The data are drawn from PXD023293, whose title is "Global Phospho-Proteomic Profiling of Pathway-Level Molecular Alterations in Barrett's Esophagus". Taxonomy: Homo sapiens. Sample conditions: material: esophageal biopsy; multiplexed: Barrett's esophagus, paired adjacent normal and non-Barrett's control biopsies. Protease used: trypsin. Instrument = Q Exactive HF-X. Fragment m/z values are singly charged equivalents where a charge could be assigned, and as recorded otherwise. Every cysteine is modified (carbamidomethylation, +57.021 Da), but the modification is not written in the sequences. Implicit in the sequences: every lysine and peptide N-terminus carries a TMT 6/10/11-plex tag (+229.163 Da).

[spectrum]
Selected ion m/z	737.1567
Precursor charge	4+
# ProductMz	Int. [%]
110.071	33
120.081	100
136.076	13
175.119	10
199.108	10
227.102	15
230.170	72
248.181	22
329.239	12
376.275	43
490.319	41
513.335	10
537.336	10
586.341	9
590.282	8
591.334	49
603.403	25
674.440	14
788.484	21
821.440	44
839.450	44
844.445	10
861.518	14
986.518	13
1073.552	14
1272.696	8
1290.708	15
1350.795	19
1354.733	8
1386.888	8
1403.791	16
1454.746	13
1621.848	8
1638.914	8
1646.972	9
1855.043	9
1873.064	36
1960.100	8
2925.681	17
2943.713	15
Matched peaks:
376.275,y1
490.319,y2
603.403,y3
674.440,y4
788.484,y5
1386.888,y8
1646.972,y10
1873.064,y12
1960.100,y13
329.239,b1
591.334,b3
839.450,b5
986.518,b6
1073.552,b7
1855.043,y12-H2O
821.440,b5-H2O
199.108,PE-CO internal
227.102,PE internal
844.445,PEEMK internal
120.081,immonium F
230.170,tag ion
Plausible peptides:
  VFDFTFSPEEMKQLNALNK - confident
PTMs: only the fixed ones
Molecular formula: C127[13C]12H216N27[15N]3O37S
Calculated monoisotopic mass: 2944.5977 Da
Precursor mass error: -0.0 ppm
Protein match: Aldo-keto reductase family 1 member A1 (AKR1A1, P14550)
Position in protein: 276-294
Protein's organism: Homo sapiens